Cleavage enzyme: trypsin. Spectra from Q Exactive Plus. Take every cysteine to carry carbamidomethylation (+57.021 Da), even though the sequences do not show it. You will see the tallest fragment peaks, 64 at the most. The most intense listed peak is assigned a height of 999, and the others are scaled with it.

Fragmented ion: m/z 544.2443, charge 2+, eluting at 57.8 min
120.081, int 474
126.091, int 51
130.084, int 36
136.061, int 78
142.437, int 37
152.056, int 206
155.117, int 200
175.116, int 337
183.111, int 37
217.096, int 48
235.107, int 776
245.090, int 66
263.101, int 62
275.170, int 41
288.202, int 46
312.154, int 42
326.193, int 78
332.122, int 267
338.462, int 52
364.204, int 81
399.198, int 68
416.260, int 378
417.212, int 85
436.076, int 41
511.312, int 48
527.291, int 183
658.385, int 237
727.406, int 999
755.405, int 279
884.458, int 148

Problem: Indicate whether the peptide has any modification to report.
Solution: Yes. What should be reported: phosphorylation on S3.

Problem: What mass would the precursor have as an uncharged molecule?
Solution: 1086.474 Da, the result of (m/z minus 1.00728) times 2.

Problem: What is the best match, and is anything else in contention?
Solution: DFS(ph)LEQLR
Confidence in the match: firm, 99%

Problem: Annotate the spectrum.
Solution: 120.081 imm(F); 175.116 y1; 235.107 a2; 245.090 b2-H2O; 263.101 b2; 288.202 y2; 332.122 b3-H3PO4; 364.204 y6-H3PO4++; 416.260 y3; 527.291 y4-H2O; 658.385 y5; 727.406 y6-H3PO4